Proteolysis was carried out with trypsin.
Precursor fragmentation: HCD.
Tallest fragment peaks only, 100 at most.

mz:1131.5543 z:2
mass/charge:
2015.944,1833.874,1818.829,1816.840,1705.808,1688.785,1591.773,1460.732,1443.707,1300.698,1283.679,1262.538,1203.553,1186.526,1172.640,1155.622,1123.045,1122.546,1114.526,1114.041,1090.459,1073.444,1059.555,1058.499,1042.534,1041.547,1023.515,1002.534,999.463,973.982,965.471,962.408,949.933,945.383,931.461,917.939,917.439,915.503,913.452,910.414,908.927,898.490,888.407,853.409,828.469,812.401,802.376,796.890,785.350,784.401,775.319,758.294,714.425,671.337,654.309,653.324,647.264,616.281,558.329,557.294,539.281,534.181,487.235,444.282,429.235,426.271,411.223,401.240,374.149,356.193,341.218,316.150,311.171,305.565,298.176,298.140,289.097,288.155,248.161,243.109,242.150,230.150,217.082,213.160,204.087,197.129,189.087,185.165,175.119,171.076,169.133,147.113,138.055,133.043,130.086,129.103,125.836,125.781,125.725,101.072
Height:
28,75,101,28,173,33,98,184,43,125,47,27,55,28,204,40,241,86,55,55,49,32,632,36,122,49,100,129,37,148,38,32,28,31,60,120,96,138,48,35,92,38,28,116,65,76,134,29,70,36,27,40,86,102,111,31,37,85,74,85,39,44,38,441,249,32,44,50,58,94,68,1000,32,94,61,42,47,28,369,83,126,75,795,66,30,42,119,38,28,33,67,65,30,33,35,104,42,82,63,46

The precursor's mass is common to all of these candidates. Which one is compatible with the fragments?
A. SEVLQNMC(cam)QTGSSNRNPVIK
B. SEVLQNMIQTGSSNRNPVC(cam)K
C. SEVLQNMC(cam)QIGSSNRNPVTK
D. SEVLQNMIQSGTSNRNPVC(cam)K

C

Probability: 99%
Peaks accounted for: 101.072 -> imm. Q, 129.103 -> y1-H2O, 130.086 -> y1-NH3, 133.043 -> imm. C(cam), 147.113 -> y1, 169.133 -> int(PV-CO), 185.165 -> int(VL-CO), 189.087 -> a2, 197.129 -> int(PV), 213.160 -> int(VL), 217.082 -> b2, 230.150 -> y2-H2O, 242.150 -> int(LQ), 243.109 -> int(QN), 248.161 -> y2, 288.155 -> a3, 289.097 -> int(C(cam)Q), 298.140 -> b3-H2O, 298.176 -> int(PVT), 311.171 -> int(NPV), 316.150 -> b3, 341.218 -> int(VLQ), 356.193 -> int(LQN), 374.149 -> int(QNM), 401.240 -> a4, 411.223 -> b4-H2O, 426.271 -> y4-H2O, 429.235 -> b4, 444.282 -> y4, 487.235 -> int(LQNM), 534.181 -> int(QNMC(cam)), 539.281 -> b5-H2O, 557.294 -> b5, 558.329 -> y5, 653.324 -> b6-H2O, 654.309 -> b6-NH3, 671.337 -> b6, 714.425 -> y6, 785.350 -> b7-NH3, 802.376 -> b7, 828.469 -> y7, 853.409 -> y15(2+), 908.927 -> y16-NH3(2+), 915.503 -> y8, 917.439 -> y16(2+), 917.939 -> y16(2+) 13C, 945.383 -> b8-NH3, 949.933 -> b17-NH3(2+), 962.408 -> b8, 965.471 -> y17-NH3(2+), 973.982 -> y17(2+), 999.463 -> b18-NH3(2+), 1002.534 -> y9, 1023.515 -> y18(2+), 1041.547 -> y10-H2O, 1042.534 -> y10-NH3, 1058.499 -> b19(2+), 1059.555 -> y10, 1073.444 -> b9-NH3, 1090.459 -> b9, 1122.546 -> p-H2O(2+), 1123.045 -> p-NH3(2+), 1155.622 -> y11-NH3, 1172.640 -> y11, 1186.526 -> b10-NH3, 1203.553 -> b10, 1283.679 -> y12-NH3, 1300.698 -> y12, 1443.707 -> y13-NH3, 1460.732 -> y13, 1591.773 -> y14, 1688.785 -> y15-NH3, 1705.808 -> y15, 1816.840 -> y16-NH3, 1818.829 -> b16, 1833.874 -> y16